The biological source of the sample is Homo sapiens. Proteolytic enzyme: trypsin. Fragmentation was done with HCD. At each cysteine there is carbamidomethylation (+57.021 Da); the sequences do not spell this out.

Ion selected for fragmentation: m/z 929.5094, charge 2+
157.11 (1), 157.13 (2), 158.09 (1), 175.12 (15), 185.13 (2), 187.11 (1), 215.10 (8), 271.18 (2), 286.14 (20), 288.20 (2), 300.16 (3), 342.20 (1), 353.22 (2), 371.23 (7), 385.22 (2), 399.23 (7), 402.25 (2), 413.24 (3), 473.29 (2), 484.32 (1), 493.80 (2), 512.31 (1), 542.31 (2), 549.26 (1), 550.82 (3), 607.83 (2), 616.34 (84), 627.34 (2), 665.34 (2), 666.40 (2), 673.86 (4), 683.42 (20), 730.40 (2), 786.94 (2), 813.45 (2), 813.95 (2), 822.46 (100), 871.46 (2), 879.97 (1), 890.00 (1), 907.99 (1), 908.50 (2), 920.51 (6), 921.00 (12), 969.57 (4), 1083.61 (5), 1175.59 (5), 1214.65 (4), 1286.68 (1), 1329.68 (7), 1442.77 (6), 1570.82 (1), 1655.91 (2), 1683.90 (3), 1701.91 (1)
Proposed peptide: VDAILDMNFRPLANLR, probability 99%
Mods: none; Formula: C82H136N24O23S; Calculated mass: 1856.9931 Da; Precursor error: +6.0 ppm; Cleavages seen: 13 of 15; Species: Homo sapiens; Neutral mass: 1857.004 Da; Stretches of unproven order: F9-R10, P11-L12
Peak identities:
822.46	y14^2+
616.34	y10^2+
286.14	b3
683.42	y6
175.12	y1
921.00	p-NH3^2+
215.10	b2
399.23	b4
1329.68	y11-NH3
371.23	a4
1442.77	y12-NH3
920.51	p-H2O^2+
1083.61	y9-NH3
1175.59	b10
673.86	y11^2+
1214.65	y10-NH3
969.57	y8-NH3
413.24	internal DAIL
550.82	y9^2+
1683.90	b15
300.16	internal DAI
288.20	y2
666.40	y6-NH3
813.95	y14-NH3^2+
730.40	y12^2+
385.22	y3-NH3
627.34	b6
473.29	y4
1655.91	a15
402.25	y3
157.13	internal AI-CO
542.31	y9-NH3^2+
665.34	y11-NH3^2+
607.83	y10-NH3^2+
871.46	y15-NH3^2+
185.13	internal AI
493.80	y8^2+
271.18	y2-NH3
813.45	y14-H2O^2+
786.94	y13^2+
1570.82	b14
512.31	b5
158.09	y1-NH3
879.97	y15^2+
342.20	internal ILD
157.11	y1-H2O
549.26	internal MNFR
187.11	a2
484.32	a5